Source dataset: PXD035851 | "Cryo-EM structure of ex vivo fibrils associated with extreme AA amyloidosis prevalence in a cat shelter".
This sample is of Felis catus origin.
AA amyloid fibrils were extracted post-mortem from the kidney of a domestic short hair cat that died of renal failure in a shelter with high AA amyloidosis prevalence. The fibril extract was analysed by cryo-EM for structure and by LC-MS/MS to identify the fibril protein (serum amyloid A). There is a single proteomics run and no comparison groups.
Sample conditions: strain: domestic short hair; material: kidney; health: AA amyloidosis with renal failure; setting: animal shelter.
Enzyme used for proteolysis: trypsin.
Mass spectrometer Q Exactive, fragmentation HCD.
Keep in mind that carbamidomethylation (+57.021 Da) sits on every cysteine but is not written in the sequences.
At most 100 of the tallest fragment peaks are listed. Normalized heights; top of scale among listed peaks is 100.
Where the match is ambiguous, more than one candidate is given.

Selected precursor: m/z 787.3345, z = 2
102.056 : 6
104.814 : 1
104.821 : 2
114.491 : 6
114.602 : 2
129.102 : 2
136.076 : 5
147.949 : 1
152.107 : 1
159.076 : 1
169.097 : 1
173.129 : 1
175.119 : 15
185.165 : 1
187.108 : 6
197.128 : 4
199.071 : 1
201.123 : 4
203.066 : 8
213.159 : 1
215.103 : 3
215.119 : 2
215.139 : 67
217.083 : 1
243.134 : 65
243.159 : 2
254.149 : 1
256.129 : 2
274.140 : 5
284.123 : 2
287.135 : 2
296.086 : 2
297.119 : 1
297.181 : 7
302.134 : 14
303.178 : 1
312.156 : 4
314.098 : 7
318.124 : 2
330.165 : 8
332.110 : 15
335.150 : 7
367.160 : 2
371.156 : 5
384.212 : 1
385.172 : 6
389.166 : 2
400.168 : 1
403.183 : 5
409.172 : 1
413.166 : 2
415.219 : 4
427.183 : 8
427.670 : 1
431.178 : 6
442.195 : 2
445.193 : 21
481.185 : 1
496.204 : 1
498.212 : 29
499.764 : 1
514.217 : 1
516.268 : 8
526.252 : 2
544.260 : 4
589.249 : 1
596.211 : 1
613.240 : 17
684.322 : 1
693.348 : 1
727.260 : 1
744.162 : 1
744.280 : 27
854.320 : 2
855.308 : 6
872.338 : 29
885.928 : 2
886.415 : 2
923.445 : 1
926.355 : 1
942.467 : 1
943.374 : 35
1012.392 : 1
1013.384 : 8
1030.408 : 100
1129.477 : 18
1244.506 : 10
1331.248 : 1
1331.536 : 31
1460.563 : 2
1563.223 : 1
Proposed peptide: LESDVSAQMDYCR
Match probability: 0.99
Lower-ranked matches: none found
Monoisotopic mass: 1572.6548 Da
Protein match: Fibrinogen beta chain (FGB, A0ABI7Z0Z5)
Protein positions: 252-264
Residues the ladder does not order: L1-E2
Peaks accounted for:
102.06  imm. E
136.08  imm. Y
159.08  int SA
169.10  int VS-H2O
175.12  y_1
187.11  int VS
199.07  int ES-H2O
203.07  int SD
215.10  int DV
215.14  a_2
217.08  int ES
243.13  b_2
284.12  int SDV-H2O
287.14  int SAQ
302.13  int SDV
312.16  b_3-H2O
314.10  int ESD-H2O
318.12  y_2-NH3
330.17  b_3
332.11  int ESD
335.15  y_2
389.17  int SDVS
427.18  b_4-H2O
427.67  y_6-H2O(2+)
431.18  int ESDV
445.19  b_4
481.19  y_3-NH3
498.21  y_3
516.27  a_5
526.25  b_5-H2O
544.26  b_5
596.21  y_4-NH3
613.24  y_4
684.32  b_7-H2O
727.26  y_5-NH3
744.28  y_5
854.32  y_6-H2O
855.31  y_6-NH3
872.34  y_6
926.36  y_7-NH3
943.37  y_7
1012.39  y_8-H2O
1013.38  y_8-NH3
1030.41  y_8
1129.48  y_9
1244.51  y_10
1331.54  y_11